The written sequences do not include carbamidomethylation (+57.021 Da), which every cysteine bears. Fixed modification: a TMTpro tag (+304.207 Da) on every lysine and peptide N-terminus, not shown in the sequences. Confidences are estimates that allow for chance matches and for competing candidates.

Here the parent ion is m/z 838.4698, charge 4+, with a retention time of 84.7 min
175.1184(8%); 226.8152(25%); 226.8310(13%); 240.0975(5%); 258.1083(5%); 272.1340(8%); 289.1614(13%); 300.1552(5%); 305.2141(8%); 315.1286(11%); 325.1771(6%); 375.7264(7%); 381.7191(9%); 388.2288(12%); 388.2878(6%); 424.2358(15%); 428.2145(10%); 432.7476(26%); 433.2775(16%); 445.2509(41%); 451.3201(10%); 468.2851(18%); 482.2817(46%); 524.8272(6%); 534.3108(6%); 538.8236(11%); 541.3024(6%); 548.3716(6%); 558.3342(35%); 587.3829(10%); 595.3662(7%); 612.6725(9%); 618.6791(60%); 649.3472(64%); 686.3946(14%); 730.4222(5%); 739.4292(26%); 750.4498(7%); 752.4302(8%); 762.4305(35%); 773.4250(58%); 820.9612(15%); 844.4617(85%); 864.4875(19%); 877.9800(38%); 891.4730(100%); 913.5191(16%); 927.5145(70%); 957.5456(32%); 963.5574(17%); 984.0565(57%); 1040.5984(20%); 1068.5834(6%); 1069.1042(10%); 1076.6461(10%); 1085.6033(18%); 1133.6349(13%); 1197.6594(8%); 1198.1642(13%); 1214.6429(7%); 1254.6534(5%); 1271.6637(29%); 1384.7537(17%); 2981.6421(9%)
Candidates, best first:
1. QTDLEPGKYNVILGEQLASQLGVNR | very strong, 99%
PTMs: only the fixed ones
Calculated monoisotopic mass: 3349.8491 Da
Mass error: +0.3 ppm
Bond coverage: 20 of 24
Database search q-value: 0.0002
Labelled peaks: 175.1184 y1, 240.0975 EQ-H2O internal, 258.1083 EQ internal, 272.1340 y2-NH3, 289.1614 y2, 300.1552 LGE internal, 305.2141 intact tag, 315.1286 GEQ internal, 388.2288 y3, 428.2145 LGEQ internal, 445.2509 y4, 558.3342 y5, 587.3829 PGK internal, 649.3472 b3, 686.3946 y6, 730.4222 b8-H2O^2, 739.4292 b8^2, 750.4498 PGKY internal, 762.4305 b4, 773.4250 y7, 820.9612 b9^2, 844.4617 y8, 864.4875 PGKYN internal, 877.9800 b10^2, 891.4730 b5, 927.5145 b11^2, 957.5456 y9, 963.5574 PGKYNV internal, 984.0565 b12^2, 1040.5984 b13^2, 1068.5834 y10-NH3, 1069.1042 b14^2, 1085.6033 y10, 1133.6349 b15^2, 1197.6594 b16^2, 1198.1642 b16^2 M+1, 1214.6429 y11, 1271.6637 y12, 1384.7537 y13

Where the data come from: Peptides were generated by digestion with trypsin. The peptides were measured on Orbitrap Fusion Lumos.